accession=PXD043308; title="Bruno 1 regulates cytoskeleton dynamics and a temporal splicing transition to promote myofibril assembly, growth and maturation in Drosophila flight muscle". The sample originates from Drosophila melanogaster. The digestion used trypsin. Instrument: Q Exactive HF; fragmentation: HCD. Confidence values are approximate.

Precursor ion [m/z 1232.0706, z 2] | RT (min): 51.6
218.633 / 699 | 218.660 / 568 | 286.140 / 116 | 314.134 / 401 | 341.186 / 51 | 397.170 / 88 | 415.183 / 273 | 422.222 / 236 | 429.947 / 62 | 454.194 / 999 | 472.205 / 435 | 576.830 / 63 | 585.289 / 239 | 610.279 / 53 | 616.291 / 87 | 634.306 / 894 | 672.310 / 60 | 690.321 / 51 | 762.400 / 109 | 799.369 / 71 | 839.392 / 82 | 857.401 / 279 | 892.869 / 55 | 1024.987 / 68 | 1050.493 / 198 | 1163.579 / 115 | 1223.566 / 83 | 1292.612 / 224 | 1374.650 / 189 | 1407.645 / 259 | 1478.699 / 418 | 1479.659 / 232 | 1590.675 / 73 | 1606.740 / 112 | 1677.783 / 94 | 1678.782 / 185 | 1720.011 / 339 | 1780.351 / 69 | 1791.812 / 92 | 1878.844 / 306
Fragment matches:
a3+ 286.140
b3+ 314.134
b4-H2O+ 397.170
b4+ 415.183
y4+ 422.222
b5-H2O+ 454.194
b5+ 472.205
b6+ 585.289
y6-H2O+ 616.291
y6+ 634.306
b7+ 672.310
y7+ 762.400
y15++ 839.392
b9+ 857.401
y19++ 1024.987
y9+ 1050.493
y10+ 1163.579
precursor-NH3++ 1223.566
y11+ 1292.612
y12+ 1407.645
y13+ 1478.699
y14+ 1606.740
y15+ 1677.783
y15+ iso1 1678.782
y16+ 1791.812
y17+ 1878.844
Assignment: [Acetyl]-GDVTGLSNAQADELC[Carbamidomethyl]QKPDSSTK
Conf.: confident
Next best: none close
Mods: acetylation on the N-terminus and carbamidomethylation on C15 | Elemental formula: C99H163N29O42S | Precursor mass error: +1.4 ppm | Explained intensity: 71% | Bond coverage: 15 of 22 | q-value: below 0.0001 | From protein: Lactoylglutathione lyase (Glo1, A1Z6X6) | Location: 2-24 | Species: Drosophila melanogaster | Order not shown by the fragments: G1-V3, C15-Q16, P18-D19, S20-K23